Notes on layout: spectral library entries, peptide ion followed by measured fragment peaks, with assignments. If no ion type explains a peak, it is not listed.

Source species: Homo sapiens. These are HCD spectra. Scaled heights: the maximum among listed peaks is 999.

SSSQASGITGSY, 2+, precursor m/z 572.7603
m/z 136.076 (I=400)[Y immonium]  m/z 145.061 (I=50)[internal SG]  m/z 147.076 (I=75)[a2]  m/z 159.076 (I=89)[internal AS]  m/z 175.072 (I=146)[b2]
m/z 182.081 (I=999)[y1]  m/z 198.087 (I=73)[internal SQ-H2O]  m/z 216.098 (I=179)[internal SQ]  m/z 228.098 (I=89)[internal TGS-H2O]  m/z 244.092 (I=71)[b3-H2O]
m/z 246.109 (I=209)[internal TGS]  m/z 251.103 (I=288)[y2-H2O]  m/z 269.113 (I=502)[y2]  m/z 287.136 (I=71)[internal SQA]  m/z 308.125 (I=159)[y3-H2O]
m/z 326.134 (I=146)[y3]  m/z 329.183 (I=47)[internal ASGI]  m/z 359.192 (I=74)[internal SGIT]  m/z 372.152 (I=77)[b4-H2O]  m/z 390.164 (I=52)[b4]
m/z 409.172 (I=369)[y4-H2O]  m/z 427.183 (I=402)[y4]  m/z 443.189 (I=93)[b5-H2O]  m/z 461.199 (I=140)[b5]  m/z 530.222 (I=72)[b6-H2O]
m/z 540.269 (I=46)[y5]  m/z 548.232 (I=64)[b6]  m/z 579.281 (I=90)[y6-H2O]  m/z 587.242 (I=59)[b7-H2O]  m/z 597.289 (I=111)[y6]
m/z 605.253 (I=79)[b7]  m/z 666.307 (I=101)[y7-H2O]  m/z 684.324 (I=113)[y7]  m/z 700.325 (I=90)[b8-H2O]  m/z 718.336 (I=113)[b8]
m/z 737.349 (I=97)[y8-H2O]  m/z 755.360 (I=60)[y8]  m/z 858.399 (I=51)[b10-H2O]  m/z 963.435 (I=50)[b11]
Confidence: 0.99

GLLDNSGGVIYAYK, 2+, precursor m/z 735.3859
m/z 129.103 (I=999)[y1-H2O]  m/z 130.086 (I=593)[y1-NH3]  m/z 136.076 (I=528)[Y immonium]  m/z 143.119 (I=943)[a2]  m/z 147.113 (I=928)[y1]
m/z 171.113 (I=999)[b2]  m/z 201.124 (I=459)[internal LD-CO]  m/z 229.119 (I=361)[internal LD]  m/z 235.109 (I=164)[internal YA]  m/z 284.196 (I=171)[b3]
m/z 310.177 (I=399)[y2]  m/z 343.161 (I=89)[internal LDN]  m/z 381.213 (I=391)[y3]  m/z 544.278 (I=724)[y4]  m/z 583.278 (I=117)[b6-NH3]
m/z 657.357 (I=546)[y5]  m/z 726.874 (I=149)[prec-NH3++]  m/z 813.461 (I=120)[y7]  m/z 870.470 (I=876)[y8]  m/z 957.503 (I=549)[y9]
m/z 1071.547 (I=439)[y10]  m/z 1186.558 (I=531)[y11]
Confidence: 0.99

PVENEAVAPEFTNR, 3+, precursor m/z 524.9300
m/z 120.081 (I=93)[F immonium]  m/z 141.102 (I=33)[internal AP-CO]  m/z 169.097 (I=34)[internal AP]  m/z 169.134 (I=69)[a2]  m/z 175.119 (I=76)[y1]
m/z 197.128 (I=59)[b2]  m/z 199.108 (I=134)[internal PE-CO]  m/z 227.103 (I=163)[internal PE]  m/z 244.093 (I=33)[internal EN]  m/z 249.124 (I=33)[internal FT]
m/z 277.118 (I=35)[internal EF]  m/z 315.130 (I=55)[internal NEA]  m/z 326.171 (I=113)[b3]  m/z 373.135 (I=26)[internal ENE]  m/z 373.185 (I=54)[y3-NH3]
m/z 382.190 (I=656)[y6++]  m/z 390.209 (I=97)[y3]  m/z 414.200 (I=25)[internal NEAV]  m/z 417.710 (I=72)[y7++]  m/z 440.214 (I=96)[b4]
m/z 444.174 (I=32)[internal ENEA]  m/z 520.256 (I=27)[y4-NH3]  m/z 537.279 (I=501)[y4]  m/z 541.257 (I=34)[a5]  m/z 552.230 (I=61)[b5-NH3]
m/z 569.256 (I=314)[b5]  m/z 612.300 (I=59)[a6]  m/z 622.285 (I=40)[b6-H2O]  m/z 623.267 (I=178)[b6-NH3]  m/z 640.294 (I=493)[b6]
m/z 648.314 (I=57)[y5-H2O]  m/z 666.320 (I=388)[y5]  m/z 722.337 (I=99)[b7-NH3]  m/z 739.364 (I=137)[b7]  m/z 746.347 (I=40)[y6-NH3]
m/z 763.373 (I=999)[y6]  m/z 810.405 (I=44)[b8]  m/z 834.411 (I=205)[y7]  m/z 933.471 (I=38)[y8]
Confidence: 0.90

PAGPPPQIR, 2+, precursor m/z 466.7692
m/z 127.086 (I=118)[internal GP-CO]  m/z 141.102 (I=386)[a2]  m/z 155.081 (I=59)[internal GP]  m/z 169.098 (I=253)[b2]  m/z 175.119 (I=58)[y1]
m/z 226.118 (I=149)[b3]  m/z 288.201 (I=32)[y2]  m/z 305.686 (I=132)[y5++]  m/z 354.212 (I=219)[y6++]  m/z 513.317 (I=182)[y4]
m/z 593.337 (I=40)[y5-NH3]  m/z 610.369 (I=552)[y5]  m/z 707.422 (I=263)[y6]  m/z 747.406 (I=41)[y7-NH3]  m/z 764.441 (I=999)[y7]
m/z 835.477 (I=569)[y8]
Confidence: 0.99